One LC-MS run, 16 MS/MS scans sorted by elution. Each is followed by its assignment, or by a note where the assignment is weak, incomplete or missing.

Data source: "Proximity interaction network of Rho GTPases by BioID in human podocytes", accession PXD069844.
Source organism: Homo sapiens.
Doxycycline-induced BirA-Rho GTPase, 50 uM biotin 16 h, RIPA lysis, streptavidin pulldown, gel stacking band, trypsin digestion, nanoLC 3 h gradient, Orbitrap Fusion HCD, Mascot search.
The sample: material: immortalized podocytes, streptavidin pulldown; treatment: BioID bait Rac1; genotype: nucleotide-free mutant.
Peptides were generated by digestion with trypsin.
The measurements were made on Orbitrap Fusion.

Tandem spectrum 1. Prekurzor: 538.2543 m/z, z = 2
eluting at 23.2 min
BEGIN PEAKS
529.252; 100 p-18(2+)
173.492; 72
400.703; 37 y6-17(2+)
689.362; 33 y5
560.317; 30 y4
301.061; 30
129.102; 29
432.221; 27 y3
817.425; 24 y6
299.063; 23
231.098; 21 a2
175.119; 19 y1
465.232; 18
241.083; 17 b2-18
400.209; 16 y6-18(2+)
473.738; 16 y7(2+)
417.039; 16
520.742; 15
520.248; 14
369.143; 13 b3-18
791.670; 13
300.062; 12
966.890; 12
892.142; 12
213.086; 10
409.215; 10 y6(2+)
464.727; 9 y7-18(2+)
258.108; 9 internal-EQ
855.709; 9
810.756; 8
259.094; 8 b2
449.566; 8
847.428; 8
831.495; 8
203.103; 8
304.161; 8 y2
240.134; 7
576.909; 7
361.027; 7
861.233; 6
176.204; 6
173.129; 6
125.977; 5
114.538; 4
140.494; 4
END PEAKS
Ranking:
#1 EEQEKQER (0.99)
PTMs: none; Neutral mass: 1074.494 Da

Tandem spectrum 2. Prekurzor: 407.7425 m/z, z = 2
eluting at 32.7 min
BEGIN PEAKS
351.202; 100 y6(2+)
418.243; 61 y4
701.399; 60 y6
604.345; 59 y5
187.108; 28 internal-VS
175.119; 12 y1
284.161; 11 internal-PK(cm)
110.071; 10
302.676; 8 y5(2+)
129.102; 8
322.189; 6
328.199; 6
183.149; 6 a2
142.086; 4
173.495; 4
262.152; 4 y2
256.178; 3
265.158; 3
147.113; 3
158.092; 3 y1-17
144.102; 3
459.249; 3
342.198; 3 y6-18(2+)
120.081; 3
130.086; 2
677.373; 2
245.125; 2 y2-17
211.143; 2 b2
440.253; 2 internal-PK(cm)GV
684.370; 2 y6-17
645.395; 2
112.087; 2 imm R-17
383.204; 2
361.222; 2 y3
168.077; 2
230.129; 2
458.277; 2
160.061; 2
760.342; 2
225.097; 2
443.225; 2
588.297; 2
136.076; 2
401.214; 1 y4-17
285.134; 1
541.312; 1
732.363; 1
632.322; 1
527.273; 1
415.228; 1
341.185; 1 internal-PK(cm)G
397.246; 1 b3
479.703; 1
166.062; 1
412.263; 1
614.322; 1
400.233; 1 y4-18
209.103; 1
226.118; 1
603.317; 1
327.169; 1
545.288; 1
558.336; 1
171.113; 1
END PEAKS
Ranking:
#1 IPK(cm)GVSR (0.75)
#2 other (0.25)
Neutral mass: 813.470 Da

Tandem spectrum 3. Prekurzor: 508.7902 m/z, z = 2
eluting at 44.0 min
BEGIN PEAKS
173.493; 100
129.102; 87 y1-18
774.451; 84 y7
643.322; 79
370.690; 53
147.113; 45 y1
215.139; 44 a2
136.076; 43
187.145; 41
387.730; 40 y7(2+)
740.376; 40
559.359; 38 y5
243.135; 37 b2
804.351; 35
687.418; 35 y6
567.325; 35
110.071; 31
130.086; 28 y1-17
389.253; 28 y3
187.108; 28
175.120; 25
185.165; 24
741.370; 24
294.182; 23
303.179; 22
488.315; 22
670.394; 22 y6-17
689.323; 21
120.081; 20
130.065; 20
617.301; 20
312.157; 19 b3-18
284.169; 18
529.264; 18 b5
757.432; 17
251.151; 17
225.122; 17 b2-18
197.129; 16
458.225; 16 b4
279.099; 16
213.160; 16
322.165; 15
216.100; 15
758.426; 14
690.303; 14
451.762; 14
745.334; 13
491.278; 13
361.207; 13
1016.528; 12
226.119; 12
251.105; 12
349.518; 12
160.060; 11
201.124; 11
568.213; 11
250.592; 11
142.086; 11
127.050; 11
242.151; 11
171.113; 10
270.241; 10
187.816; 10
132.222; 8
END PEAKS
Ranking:
#1 (fo)-TISQAVNKK (0.80)
#2 T(fo)ISQAVNKK (0.05)
Neutral mass: 1015.566 Da

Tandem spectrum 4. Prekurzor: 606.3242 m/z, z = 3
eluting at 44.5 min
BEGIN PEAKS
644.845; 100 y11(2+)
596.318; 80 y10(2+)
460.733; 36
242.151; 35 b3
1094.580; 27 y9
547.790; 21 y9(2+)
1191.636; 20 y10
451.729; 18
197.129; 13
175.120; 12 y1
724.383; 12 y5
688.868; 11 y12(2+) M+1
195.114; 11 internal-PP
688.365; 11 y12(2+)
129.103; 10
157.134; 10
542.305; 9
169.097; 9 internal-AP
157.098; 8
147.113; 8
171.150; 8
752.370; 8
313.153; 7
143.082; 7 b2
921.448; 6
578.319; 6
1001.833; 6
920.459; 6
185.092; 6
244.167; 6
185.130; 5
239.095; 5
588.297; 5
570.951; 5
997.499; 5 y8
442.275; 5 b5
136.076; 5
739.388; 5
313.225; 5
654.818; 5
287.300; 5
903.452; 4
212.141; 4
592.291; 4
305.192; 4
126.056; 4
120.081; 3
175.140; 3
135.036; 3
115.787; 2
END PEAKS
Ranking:
#1 AAVVTSPPPTTAPHK(cm)ER (0.70)
#2 other (0.30)
Neutral mass: 1815.951 Da

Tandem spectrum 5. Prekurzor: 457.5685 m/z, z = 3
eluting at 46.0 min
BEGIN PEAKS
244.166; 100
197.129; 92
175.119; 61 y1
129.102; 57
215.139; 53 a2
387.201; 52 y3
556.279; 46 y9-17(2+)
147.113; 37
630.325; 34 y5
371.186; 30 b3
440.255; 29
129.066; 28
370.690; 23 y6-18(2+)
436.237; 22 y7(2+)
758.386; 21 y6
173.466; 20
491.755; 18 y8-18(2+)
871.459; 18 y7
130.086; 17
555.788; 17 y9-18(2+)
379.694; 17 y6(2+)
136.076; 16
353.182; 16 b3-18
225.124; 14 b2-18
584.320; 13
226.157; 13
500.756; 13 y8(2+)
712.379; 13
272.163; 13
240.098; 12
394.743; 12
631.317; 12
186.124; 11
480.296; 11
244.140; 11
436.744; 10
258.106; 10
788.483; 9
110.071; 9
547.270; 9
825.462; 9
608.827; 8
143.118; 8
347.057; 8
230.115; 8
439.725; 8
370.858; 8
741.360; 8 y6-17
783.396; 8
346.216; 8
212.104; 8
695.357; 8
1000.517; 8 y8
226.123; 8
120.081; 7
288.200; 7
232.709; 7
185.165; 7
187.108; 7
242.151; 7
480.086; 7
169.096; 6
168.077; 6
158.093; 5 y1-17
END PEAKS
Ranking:
#1 EIQELQS(fo)KPDR (0.90)
PTMs: formylation on S7; Neutral mass: 1369.684 Da

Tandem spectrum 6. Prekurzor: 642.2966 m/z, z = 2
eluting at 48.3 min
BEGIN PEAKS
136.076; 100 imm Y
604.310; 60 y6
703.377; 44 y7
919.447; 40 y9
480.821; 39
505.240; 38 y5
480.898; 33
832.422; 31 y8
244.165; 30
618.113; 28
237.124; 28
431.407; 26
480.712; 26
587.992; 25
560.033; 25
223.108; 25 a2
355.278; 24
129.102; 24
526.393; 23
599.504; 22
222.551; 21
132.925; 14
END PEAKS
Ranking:
#1 YSNSEVVTGS(fo)GR (0.30)
#2 YSNSEVVT(fo)GSGR (0.10)
#3 other (0.60)
Neutral mass: 1282.579 Da

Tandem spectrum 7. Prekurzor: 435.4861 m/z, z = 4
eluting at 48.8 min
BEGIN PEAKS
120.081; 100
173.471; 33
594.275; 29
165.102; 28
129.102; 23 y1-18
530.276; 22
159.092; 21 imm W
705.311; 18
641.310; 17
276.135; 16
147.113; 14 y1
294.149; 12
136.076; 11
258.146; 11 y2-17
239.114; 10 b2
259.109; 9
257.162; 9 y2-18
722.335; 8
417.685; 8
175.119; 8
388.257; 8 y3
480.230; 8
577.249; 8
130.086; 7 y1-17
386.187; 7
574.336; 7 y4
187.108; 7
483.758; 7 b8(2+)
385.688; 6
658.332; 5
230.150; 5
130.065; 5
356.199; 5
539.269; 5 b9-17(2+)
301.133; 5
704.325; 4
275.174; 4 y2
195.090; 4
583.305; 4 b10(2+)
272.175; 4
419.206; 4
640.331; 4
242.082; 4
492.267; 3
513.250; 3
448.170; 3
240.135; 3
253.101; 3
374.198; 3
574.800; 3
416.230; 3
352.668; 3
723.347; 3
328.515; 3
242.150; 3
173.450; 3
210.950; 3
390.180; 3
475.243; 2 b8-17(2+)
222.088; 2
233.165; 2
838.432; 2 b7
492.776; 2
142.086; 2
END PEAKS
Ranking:
#1 THKGDIK(cm)QQAWIQK (0.55)
#2 THK(cm)GDIKQQAWIQK (0.15)
#3 other (0.30)
Neutral mass: 1737.915 Da

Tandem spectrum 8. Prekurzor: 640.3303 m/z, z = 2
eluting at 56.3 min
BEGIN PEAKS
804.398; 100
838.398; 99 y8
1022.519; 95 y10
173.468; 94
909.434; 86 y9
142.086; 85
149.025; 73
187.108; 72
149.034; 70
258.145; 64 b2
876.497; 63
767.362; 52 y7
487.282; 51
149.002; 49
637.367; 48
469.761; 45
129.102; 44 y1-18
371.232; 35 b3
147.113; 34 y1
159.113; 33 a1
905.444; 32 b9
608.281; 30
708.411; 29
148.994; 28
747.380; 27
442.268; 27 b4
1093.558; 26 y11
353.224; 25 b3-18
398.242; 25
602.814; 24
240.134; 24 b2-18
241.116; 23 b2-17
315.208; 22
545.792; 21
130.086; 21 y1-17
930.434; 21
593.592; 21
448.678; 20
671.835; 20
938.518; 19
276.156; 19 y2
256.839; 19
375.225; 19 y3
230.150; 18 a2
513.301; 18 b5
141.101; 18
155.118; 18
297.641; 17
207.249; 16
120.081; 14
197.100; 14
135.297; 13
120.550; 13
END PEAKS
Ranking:
#1 K(cm)ALAAGGYDVEK (0.75)
#2 other (0.25)
Neutral mass: 1278.646 Da

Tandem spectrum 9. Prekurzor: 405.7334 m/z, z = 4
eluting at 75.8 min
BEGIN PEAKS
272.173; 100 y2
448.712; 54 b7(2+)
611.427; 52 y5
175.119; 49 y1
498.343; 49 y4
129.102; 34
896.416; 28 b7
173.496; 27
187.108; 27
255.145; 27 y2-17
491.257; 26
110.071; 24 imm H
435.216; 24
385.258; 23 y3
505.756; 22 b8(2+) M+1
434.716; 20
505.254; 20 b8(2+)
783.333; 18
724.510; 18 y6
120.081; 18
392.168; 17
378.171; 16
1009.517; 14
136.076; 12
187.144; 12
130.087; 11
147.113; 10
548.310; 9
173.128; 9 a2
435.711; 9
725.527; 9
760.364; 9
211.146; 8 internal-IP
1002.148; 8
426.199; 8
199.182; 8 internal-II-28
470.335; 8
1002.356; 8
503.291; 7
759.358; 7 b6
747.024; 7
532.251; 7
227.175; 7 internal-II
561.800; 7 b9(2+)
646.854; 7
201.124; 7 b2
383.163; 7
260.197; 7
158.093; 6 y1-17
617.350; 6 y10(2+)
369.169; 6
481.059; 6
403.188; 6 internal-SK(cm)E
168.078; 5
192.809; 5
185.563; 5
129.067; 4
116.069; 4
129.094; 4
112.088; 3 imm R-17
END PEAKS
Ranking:
#1 ISK(cm)EQDHIIIIPR (0.75)
#2 other (0.25)
Neutral mass: 1618.904 Da

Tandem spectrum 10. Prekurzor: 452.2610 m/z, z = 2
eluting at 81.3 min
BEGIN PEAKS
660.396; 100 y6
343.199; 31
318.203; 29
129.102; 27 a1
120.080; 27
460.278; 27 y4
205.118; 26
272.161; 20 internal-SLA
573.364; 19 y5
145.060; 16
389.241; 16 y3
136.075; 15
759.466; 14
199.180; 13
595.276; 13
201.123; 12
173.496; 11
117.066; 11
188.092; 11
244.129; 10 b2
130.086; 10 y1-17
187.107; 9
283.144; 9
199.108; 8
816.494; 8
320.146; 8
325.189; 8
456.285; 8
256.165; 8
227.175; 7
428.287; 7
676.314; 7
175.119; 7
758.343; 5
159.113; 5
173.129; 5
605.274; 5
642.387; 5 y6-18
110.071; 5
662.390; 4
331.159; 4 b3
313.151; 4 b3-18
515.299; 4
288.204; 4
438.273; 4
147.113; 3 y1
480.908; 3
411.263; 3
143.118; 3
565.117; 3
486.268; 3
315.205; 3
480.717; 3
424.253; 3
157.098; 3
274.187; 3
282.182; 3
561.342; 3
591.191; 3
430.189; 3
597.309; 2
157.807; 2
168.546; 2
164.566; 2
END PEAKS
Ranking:
#1 K(fo)SSLAELK (0.85)
#2 (fo)-KSSLAELK (0.05)
PTMs: formylation on K1; Neutral mass: 902.507 Da

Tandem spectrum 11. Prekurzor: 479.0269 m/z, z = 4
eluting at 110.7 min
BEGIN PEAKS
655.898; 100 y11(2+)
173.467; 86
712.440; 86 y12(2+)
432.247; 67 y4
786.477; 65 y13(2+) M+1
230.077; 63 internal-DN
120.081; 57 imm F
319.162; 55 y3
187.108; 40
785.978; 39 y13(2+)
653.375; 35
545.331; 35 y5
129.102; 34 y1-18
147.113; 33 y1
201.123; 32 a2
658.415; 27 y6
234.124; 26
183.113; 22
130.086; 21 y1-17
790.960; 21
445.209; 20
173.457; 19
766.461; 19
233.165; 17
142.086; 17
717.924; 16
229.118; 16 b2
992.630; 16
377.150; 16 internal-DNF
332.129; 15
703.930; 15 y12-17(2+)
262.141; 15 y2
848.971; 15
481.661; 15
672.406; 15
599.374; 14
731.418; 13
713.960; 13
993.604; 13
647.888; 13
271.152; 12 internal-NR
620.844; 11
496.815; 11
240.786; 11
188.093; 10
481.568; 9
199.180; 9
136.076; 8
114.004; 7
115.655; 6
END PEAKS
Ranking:
#1 LDNFINRPVK(cm)LIIGDK (0.70)
#2 other (0.30)
Neutral mass: 1912.078 Da

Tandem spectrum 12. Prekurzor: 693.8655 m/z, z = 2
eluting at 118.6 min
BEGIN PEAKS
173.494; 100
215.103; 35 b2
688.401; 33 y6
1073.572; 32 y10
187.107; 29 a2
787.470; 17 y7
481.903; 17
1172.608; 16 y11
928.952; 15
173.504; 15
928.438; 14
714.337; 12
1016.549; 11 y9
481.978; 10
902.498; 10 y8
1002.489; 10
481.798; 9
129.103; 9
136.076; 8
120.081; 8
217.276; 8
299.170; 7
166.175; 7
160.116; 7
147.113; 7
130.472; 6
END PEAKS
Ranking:
#1 DVVGNDVATILS(fo)R (0.65)
#2 DVVGNDVAT(fo)ILSR (0.25)
#3 other (0.10)
Neutral mass: 1385.716 Da

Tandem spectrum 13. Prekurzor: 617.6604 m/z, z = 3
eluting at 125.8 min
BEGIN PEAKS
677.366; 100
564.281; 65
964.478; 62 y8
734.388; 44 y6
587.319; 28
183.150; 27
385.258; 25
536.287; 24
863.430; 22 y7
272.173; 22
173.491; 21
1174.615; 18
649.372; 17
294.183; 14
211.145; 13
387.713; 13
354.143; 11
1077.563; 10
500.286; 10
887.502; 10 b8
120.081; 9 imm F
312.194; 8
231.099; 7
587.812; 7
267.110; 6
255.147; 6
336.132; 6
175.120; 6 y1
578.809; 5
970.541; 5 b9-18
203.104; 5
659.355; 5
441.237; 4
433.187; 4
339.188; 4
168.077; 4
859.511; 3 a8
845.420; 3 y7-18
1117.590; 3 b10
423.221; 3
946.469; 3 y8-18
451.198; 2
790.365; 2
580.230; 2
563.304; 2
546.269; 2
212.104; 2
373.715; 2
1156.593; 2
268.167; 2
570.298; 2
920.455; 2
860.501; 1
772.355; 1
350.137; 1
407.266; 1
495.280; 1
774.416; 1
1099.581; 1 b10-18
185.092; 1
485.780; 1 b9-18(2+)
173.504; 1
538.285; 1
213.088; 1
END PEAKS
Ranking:
#1 MKTGLIDKTQ(deam)EPFSVR (0.50)
#2 other (0.50)
Neutral mass: 1849.959 Da

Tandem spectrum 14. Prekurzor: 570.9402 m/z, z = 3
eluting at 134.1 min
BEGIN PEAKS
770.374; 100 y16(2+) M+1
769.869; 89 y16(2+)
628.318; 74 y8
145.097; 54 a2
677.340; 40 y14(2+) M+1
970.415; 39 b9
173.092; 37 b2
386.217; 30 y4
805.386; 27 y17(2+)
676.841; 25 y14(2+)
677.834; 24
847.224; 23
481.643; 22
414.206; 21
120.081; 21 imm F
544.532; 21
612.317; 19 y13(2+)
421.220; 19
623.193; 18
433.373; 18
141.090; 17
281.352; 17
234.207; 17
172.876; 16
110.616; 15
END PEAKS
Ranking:
#1 TAADELEAFLGGGAPGGR + a sodium ion in place of a proton (+21.982 Da) (site open) (0.40)
#2 other (0.60)
Neutral mass: 1709.799 Da

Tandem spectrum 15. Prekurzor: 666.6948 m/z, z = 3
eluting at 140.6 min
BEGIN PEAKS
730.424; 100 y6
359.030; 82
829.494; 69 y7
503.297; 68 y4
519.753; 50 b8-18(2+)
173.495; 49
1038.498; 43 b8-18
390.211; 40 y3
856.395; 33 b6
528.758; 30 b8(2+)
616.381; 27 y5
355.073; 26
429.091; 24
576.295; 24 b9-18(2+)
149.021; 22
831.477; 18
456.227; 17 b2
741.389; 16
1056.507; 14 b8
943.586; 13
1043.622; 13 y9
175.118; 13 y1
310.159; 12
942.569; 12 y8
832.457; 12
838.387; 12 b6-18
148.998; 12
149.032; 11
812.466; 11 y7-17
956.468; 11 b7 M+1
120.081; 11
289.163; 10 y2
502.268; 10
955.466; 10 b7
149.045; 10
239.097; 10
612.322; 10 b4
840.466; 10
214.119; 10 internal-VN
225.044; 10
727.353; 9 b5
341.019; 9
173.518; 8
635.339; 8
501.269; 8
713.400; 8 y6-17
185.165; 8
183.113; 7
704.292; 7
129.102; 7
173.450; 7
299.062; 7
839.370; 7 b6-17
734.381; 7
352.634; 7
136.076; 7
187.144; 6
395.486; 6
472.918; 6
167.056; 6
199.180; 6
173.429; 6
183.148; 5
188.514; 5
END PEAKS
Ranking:
#1 TK(bio)GVDEVTIVNILTNR (0.85)
#2 other (0.15)
PTMs: biotinylation on K2; Neutral mass: 1997.063 Da

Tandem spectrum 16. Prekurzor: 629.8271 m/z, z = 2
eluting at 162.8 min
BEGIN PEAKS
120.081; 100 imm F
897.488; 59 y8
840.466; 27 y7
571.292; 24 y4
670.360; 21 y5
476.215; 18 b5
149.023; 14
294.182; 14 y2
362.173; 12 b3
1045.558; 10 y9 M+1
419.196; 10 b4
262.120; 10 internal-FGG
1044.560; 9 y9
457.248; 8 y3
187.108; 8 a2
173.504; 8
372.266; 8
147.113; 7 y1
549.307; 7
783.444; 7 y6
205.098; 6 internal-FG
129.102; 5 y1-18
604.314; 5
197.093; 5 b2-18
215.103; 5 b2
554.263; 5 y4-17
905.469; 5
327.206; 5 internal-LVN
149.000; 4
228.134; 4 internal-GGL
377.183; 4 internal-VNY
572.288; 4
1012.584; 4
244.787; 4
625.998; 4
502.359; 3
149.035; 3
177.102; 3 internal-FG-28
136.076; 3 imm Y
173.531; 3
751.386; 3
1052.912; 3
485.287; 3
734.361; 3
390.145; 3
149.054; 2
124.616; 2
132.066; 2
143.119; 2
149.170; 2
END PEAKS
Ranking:
#1 (fo)-SVFGGLVNYFK (0.85)
#2 other (0.15)
PTMs: formylation on the N-terminus; Neutral mass: 1257.640 Da